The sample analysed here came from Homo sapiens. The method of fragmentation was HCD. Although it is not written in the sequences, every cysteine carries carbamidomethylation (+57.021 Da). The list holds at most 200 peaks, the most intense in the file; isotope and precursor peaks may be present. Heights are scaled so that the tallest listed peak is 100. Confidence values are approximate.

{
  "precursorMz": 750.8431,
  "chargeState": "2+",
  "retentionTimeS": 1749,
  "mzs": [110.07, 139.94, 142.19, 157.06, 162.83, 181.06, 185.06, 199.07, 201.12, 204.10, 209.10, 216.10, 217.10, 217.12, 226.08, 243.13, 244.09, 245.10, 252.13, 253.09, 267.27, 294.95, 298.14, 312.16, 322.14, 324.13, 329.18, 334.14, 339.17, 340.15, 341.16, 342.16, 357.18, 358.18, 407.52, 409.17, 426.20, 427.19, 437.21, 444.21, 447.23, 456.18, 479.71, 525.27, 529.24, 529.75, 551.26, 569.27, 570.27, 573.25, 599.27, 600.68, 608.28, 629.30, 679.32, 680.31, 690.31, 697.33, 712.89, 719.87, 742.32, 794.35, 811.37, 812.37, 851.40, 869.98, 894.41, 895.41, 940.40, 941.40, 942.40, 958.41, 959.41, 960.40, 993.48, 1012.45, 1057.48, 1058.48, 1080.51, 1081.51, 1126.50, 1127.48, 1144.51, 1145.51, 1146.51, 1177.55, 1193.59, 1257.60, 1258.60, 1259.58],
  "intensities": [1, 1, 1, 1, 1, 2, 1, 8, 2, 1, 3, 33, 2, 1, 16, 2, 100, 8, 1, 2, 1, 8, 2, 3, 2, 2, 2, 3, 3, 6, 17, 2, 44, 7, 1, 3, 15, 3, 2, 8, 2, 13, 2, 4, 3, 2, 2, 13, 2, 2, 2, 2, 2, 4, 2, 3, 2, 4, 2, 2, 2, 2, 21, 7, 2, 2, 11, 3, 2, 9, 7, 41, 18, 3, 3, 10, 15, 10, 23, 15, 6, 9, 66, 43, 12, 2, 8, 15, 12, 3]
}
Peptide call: NEISVM[+15.9949]NQLDHAN
Estimated probability: 0.99
Calculated mass: 1499.6675 Da
Mass error: +2.8 ppm
Species: Homo sapiens
Measured neutral mass: 1499.672 Da
Order taken from the database: N1-E2, A12-N13
Peak annotations: imm(H) 110.07 | IS internal 201.12 | y2+ 204.10 | HA internal 209.10 | a2+ 216.10 | a2+ iso1 217.10 | b2-H2O+ 226.08 | EI internal 243.13 | b2+ 244.09 | b2+ iso1 245.10 | DH internal 253.09 | y3-NH3+ 324.13 | a3+ 329.18 | SVM[+15.9949] internal 334.14 | b3-H2O+ 339.17 | y3+ 341.16 | y3+ iso1 342.16 | b3+ 357.18 | b3+ iso1 358.18 | b4-H2O+ 426.20 | b4-NH3+ 427.19 | LDHA internal 437.21 | b4+ 444.21 | ISVM[+15.9949] internal 447.23 | y4+ 456.18 | y8++ 479.71 | b5-H2O+ 525.27 | y9++ 529.24 | y5-H2O+ 551.26 | y5+ 569.27 | y5+ iso1 570.27 | y11++ 629.30 | y6-H2O+ 679.32 | y6+ 697.33 | y7+ 811.37 | y7+ iso1 812.37 | y8-CH4SO+ 894.41 | y8-CH4SO+ iso1 895.41 | y8-H2O+ 940.40 | y8+ 958.41 | y8+ iso1 959.41 | y9-CH4SO+ 993.48 | y9+ 1057.48 | y9+ iso1 1058.48 | y10-CH4SO+ 1080.51 | y10-CH4SO+ iso1 1081.51 | y10-H2O+ 1126.50 | y10-NH3+ 1127.48 | y10+ 1144.51 | y10+ iso1 1145.51 | y10+ iso2 1146.51 | y11-CH4SO+ 1193.59 | y11+ 1257.60 | y11+ iso1 1258.60